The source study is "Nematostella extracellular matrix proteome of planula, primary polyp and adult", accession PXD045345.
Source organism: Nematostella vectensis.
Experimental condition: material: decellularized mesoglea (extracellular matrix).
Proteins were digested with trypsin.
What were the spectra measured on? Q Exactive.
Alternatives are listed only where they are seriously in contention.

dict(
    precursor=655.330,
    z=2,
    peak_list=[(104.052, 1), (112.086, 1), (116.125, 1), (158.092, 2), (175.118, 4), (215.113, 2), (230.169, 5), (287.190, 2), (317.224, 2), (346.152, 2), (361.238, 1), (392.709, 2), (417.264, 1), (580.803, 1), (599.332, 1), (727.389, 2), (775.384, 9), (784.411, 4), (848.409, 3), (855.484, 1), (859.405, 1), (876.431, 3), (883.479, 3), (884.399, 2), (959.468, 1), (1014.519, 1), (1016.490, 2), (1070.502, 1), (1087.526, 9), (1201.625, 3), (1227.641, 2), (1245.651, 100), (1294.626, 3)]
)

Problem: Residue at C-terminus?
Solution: The residue is arginine (R).

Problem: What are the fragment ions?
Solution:
y1 +R: 175.118
y8: 775.384
y9 +T: 876.431
b1 +(tmt)-G: 287.190
b7: 848.409
y1-NH3: 158.092
y2-NH3: 215.113
y3-NH3: 346.152
y9-NH3: 859.405
y10-CH4SO: 959.468
b5-CH4SO: 599.332
b6-CH4SO: 727.389
b7-CH4SO: 784.411
b8-CH4SO: 883.479
b9-CH4SO: 1014.519
imm M: 104.052
imm R-NH3: 112.086
tag ion: 230.169

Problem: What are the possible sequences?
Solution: (tmt)-GM(ox)TGAQGVMGR [confident, 99%]

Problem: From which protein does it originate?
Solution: Uncharacterized protein (NEMVEDRAFT_v1g60560, A7RHL0), residues 137 to 147.

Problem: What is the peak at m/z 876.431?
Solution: Peak at m/z 876.431, assigned y9: the last 9 residues (TGAQGVMGR), charge 1+.

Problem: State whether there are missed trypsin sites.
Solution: Zero.